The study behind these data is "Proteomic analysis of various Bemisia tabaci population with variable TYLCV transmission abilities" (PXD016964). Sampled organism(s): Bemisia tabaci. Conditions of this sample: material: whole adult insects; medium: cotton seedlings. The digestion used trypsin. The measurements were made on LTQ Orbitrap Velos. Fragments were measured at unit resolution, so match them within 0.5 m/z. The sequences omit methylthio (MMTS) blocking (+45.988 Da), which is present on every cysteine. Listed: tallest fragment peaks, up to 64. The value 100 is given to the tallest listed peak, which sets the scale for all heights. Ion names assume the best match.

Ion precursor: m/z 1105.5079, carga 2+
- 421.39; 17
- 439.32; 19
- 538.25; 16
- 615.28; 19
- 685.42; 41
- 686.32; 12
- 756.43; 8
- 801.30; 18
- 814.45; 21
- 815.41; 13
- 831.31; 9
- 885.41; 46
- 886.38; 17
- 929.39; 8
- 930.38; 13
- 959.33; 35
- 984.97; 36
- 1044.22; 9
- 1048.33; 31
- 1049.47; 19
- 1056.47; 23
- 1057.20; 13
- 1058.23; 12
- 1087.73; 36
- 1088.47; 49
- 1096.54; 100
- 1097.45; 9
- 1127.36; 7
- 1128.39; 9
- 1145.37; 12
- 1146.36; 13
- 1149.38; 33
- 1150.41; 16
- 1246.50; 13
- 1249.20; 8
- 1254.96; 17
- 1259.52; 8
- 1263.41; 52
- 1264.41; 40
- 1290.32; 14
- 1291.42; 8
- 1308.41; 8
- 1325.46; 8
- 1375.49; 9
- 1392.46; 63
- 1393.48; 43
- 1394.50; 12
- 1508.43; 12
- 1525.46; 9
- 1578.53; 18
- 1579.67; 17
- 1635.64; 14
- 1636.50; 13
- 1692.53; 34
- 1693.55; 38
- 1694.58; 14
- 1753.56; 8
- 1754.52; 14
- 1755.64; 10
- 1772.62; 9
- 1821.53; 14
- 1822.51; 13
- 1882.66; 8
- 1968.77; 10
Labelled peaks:
- y4, 538.25
- y5, 685.42
- y6, 814.45
- y7, 885.41
- y8, 1048.33
- y9, 1149.38
- y10, 1263.41
- y11, 1392.46
- y12, 1578.53
- y13, 1635.64
- y14, 1692.53
- y15, 1821.53
- y16, 1968.77
- y16++, 984.97
- b11, 1325.46
- b13, 1525.46
- y10-NH3, 1246.50
- y11-NH3, 1375.49
- b6-NH3, 615.28
- b7-NH3, 801.30
- b8-H2O, 929.39
- b8-NH3, 930.38
- b9-NH3, 1044.22
- b10-NH3, 1145.37
- b11-NH3, 1308.41
- b13-NH3, 1508.43
- b15-H2O, 1753.56
- b15-NH3, 1754.52
- b16-H2O, 1882.66
- precursor-H2O++, 1096.54
- y5 iso1, 686.32
- y6 iso1, 815.41
- y7 iso1, 886.38
- y8 iso1, 1049.47
- y9 iso1, 1150.41
- y10 iso1, 1264.41
- y11 iso1, 1393.48
- y12 iso1, 1579.67
- y13 iso1, 1636.50
- y14 iso1, 1693.55
- b15-NH3 iso1, 1755.64
- y15 iso1, 1822.51
First choice: QLFEGGWENTYAEFVEYK (almost certain)
Chemical formula: C104H140N22O32
Theoretical neutral mass: 2209.0004 Da
Precursor mass error: +0.4 ppm
Bond coverage: 13 of 17
From protein: Troponin T (BEMITA_LOCUS5812, A0A9P0C9B1)
Measured neutral mass: 2209.001 Da
Order not shown by the fragments: Q1-L2, V15-K18